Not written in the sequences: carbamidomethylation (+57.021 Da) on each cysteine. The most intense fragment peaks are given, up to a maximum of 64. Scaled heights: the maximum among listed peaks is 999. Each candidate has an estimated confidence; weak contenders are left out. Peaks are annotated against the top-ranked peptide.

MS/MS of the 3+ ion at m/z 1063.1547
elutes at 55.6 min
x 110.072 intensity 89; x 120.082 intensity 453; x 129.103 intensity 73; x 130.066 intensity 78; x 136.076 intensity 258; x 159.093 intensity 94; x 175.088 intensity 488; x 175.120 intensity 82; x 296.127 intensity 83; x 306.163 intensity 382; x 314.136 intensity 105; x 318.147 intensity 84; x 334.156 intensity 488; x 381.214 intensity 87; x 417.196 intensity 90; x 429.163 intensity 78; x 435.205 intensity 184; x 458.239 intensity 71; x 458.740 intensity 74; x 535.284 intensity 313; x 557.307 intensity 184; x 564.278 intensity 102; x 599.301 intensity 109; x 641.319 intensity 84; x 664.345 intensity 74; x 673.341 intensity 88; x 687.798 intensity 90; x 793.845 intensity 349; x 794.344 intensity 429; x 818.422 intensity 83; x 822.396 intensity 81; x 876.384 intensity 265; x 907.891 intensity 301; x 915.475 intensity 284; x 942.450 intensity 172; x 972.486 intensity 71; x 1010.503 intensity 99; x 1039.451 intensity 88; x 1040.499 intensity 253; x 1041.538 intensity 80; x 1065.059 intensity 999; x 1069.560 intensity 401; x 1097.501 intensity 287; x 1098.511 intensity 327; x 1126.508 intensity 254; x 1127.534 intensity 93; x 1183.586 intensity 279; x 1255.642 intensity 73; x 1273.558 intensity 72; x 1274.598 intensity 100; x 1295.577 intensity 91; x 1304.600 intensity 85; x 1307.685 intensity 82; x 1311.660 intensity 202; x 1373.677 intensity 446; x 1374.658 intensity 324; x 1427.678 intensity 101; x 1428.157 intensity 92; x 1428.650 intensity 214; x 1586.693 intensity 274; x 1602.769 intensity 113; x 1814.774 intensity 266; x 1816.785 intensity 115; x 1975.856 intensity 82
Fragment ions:
- 381.214: y3 +FSK
- 876.384: y8
- 1039.451: y9 +Y
- 1273.558: y11 +FS
- 687.798: y12++ +T
- 1586.693: y14 +PD
- 793.845: y14++
- 1814.774: y16 +PM
- 907.891: y16++
- 334.156: b2 +FW
- 435.205: b3 +T
- 1274.598: b11
- 1373.677: b12 +V
- 129.103: y1-H2O
- 417.196: b3-H2O
- 306.163: a2
- 296.127: PDT-H2O internal
- 314.136: PDT internal
- 110.072: immonium H
- 120.082: immonium F
- 136.076: immonium Y
- 159.093: immonium W
- 794.344: y14++ 13C
Likeliest peptide: FWTFQELAGHGVPMPDTFSYGGHEDFSK 0.90
Chemical formula: C148H199N35O43S
Matched intensity: 41%
Backbone bonds with an ion: 10 of 27
Protein match: N-acetylaspartylglutamate synthase A (RIMKLA, Q8IXN7)
Location: 112-139
Species: Homo sapiens
Stretches of unproven order: F1-W2, F4-G11, P13-M14, P15-D16, F18-S19, G21-D25, F26-K28

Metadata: Sample organism: Homo sapiens. Protein digestion was performed with trypsin. Fragmentation = HCD.